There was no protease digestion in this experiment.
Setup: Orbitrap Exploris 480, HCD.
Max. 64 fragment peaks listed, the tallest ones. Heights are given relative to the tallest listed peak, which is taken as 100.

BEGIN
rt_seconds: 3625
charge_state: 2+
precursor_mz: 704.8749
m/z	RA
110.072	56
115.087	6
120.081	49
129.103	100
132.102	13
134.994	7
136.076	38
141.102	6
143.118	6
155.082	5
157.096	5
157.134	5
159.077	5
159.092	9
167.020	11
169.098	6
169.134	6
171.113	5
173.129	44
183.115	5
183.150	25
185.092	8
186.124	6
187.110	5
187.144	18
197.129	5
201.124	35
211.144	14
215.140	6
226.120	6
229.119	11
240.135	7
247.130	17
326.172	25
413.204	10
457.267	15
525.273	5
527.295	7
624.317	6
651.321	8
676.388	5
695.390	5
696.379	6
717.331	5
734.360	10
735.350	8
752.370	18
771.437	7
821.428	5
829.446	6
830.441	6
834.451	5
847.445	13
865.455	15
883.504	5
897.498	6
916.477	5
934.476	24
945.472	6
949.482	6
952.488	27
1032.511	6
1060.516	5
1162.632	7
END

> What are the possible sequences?
SIQGQHTISPLDL
How sure: firm, 99%

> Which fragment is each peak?
y1 = 132.102, y2 = 247.130, y4 = 457.267, b2 = 201.124, b6 = 651.321, b7 = 752.370, b8 = 865.455, b9 = 952.488, b10++ = 525.273, b11 = 1162.632, y2-H2O = 229.119, b2-H2O = 183.115, b7-H2O = 734.360, b7-NH3 = 735.350, b8-H2O = 847.445, b9-H2O = 934.476, b10-NH3 = 1032.511, a2 = 173.129, internal-SP-CO = 157.096, internal-PL-CO = 183.150, internal-SP = 185.092, internal-TI-CO = 187.144, internal-TI-H2O = 197.129, internal-PL = 211.144, internal-TI = 215.140, internal-PLD = 326.172, internal-SPLD = 413.204, immonium H = 110.072

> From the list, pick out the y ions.
y1, y2 and y4.

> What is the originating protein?
Poly(rC)-binding protein 1 (PCBP1, Q15365, Homo sapiens), residues 223 to 235.

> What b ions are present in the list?
b2, b6, b7, b8, b9, b10 and b11.